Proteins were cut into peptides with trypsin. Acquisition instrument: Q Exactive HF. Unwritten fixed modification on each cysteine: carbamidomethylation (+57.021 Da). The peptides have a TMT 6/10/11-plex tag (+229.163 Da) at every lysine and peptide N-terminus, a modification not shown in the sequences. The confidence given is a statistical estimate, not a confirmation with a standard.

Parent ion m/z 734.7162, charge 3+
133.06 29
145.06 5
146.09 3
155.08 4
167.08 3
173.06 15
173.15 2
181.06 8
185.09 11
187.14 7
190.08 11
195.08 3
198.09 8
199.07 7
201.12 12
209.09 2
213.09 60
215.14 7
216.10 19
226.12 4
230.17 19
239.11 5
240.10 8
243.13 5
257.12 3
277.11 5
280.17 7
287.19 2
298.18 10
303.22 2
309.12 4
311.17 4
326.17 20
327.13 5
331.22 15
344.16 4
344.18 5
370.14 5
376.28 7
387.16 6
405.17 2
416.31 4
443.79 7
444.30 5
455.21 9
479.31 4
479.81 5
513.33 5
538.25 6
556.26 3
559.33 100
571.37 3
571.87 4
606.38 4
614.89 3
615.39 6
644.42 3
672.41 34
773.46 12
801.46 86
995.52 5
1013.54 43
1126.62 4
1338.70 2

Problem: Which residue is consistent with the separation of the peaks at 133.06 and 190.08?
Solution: The residue matching the gap of 57.02 is glycine (G), residue mass 57.02.

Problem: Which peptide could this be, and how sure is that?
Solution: TIDIEPDIETLLSQQSGN (confidence 0.99)

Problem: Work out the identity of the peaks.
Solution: 559.33 b3, 801.46 b5, 213.09 internal PD, 1013.54 b7, 672.41 b4, 133.06 y1, 326.17 internal PDI, 230.17 intact tag, 216.10 internal SQ, 331.22 b1, 173.06 y2-NH3, 773.46 a5, 201.12 internal LS, 185.09 internal PD-CO, 190.08 y2, 455.21 internal DIEP, 198.09 internal SQ-H2O, 187.14 internal TL-CO, 215.14 internal TL, 387.16 y4-H2O, 444.30 b2, 243.13 internal IE, 145.06 internal SG, 277.11 y3, 344.18 internal IET, 995.52 b7-H2O, 1126.62 b8, 344.16 internal SQQ, 416.31 a2, 644.42 a4, 556.26 internal PDIET, 257.12 internal QQ, 303.22 a1, 405.17 y4, 1338.70 b10-H2O